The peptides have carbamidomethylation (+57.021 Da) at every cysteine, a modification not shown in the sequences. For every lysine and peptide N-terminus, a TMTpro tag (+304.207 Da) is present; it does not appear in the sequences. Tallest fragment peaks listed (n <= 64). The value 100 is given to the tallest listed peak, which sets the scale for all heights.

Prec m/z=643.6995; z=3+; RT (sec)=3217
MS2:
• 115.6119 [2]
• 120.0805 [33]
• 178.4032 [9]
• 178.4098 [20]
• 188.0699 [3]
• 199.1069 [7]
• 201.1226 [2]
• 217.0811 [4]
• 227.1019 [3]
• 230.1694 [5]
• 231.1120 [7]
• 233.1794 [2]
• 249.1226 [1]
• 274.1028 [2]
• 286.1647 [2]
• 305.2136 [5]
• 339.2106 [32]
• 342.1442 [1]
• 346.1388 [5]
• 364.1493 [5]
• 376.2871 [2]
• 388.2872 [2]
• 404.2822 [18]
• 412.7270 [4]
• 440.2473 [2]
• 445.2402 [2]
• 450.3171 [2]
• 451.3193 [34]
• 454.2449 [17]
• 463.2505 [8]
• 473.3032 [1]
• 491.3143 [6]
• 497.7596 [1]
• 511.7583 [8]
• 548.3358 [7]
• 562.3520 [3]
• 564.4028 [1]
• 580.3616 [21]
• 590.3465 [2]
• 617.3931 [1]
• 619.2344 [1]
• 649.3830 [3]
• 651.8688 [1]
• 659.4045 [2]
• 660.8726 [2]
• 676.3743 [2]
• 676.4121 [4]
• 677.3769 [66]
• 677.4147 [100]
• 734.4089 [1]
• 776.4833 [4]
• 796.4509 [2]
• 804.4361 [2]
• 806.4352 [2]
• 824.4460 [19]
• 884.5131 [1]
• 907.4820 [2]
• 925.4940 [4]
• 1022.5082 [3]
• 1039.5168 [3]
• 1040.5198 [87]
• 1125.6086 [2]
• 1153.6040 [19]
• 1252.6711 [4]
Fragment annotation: 677.4147 = y3 | 1040.5198 = b7 | 677.3769 = b4 | 451.3193 = y1 | 120.0805 = immonium F | 339.2106 = y3 2+ | 580.3616 = y2 | 1153.6040 = b8 | 824.4460 = b5 | 404.2822 = b1 | 199.1069 = int(PE-CO) | 548.3358 = b3 | 231.1120 = int(FT-H2O) | 491.3143 = b2 | 346.1388 = int(FTD-H2O) | 305.2136 = intact tag | 364.1493 = int(FTD) | 1252.6711 = b9 | 776.4833 = y4 | 925.4940 = b6 | 217.0811 = int(TD) | 1022.5082 = b7-H2O | 227.1019 = int(PE) | 562.3520 = y2-H2O | 649.3830 = a4 | 1125.6086 = a8 | 796.4509 = a5 | 376.2871 = a1 | 907.4820 = b6-H2O | 274.1028 = int(SGE) | 659.4045 = y3-H2O | 806.4352 = b5-H2O | 249.1226 = int(FT) | 473.3032 = b2-H2O
Shortlist: {"VSGEFTDLVPEK": "near certain"}
Modified residues: only the fixed ones | Monoisotopic mass: 1928.0752 Da | Share of listed intensity explained: 81% | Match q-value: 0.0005 | Precursor neutral mass: 1928.077 Da

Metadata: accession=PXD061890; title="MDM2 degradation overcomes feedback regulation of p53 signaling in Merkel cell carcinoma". The sample originates from Homo sapiens. Cleavage enzyme: trypsin. Instrument: Orbitrap Fusion Lumos (fragmentation by HCD).